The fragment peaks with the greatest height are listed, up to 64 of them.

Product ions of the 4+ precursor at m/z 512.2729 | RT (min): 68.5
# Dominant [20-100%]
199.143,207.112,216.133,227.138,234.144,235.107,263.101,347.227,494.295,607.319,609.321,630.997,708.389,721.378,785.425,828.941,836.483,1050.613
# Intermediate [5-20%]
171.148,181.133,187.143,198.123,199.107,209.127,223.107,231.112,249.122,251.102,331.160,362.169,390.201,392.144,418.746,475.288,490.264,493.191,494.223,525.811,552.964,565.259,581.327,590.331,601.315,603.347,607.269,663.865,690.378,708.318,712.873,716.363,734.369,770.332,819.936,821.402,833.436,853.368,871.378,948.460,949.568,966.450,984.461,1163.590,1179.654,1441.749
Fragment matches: y2 +SK = 234.14, y3 +L = 347.23, y4 +F = 494.30, y5 +D = 609.32, y6 +V = 708.39, y7 +K = 836.48, y7^2+ = 418.75, y8 +L = 949.57, y8^2+ = 475.29, y9 +T = 1050.61, y9^2+ = 525.81, y10 +E = 1179.65, y10^2+ = 590.33, y11^2+ +F = 663.87, y12 +D = 1441.75, y12^2+ = 721.38, y13^2+ +K = 785.43, y14^2+ +S = 828.94, y14^3+ = 552.96, y15^3+ +Y = 607.32, y16^3+ +A = 631.00, b2 +(ac)-IA = 227.14, b3 +Y = 390.20, y2-H2O = 216.13, y6-H2O = 690.38, y10-H2O^2+ = 581.33, y14-H2O^2+ = 819.94, b2-H2O = 209.13, a2 = 199.14, AY-CO internal = 207.11, YS-CO internal = 223.11, AY internal = 235.11, YS internal = 251.10, DF internal = 263.10, SKD internal = 331.16, VDF internal = 362.17, DFE internal = 392.14, KVDF internal = 490.26, DFET internal = 493.19, YSKD internal = 494.22
Match: (ac)-IAYSKDFETLKVDFLSK
Reliability: 70%
Could also be: none of these [30%]
Neutral mass: 2045.062 Da

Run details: Organism of origin: Mus musculus. The digesting enzyme was trypsin. Precursors were fragmented using HCD; instrument: Orbitrap Fusion Lumos.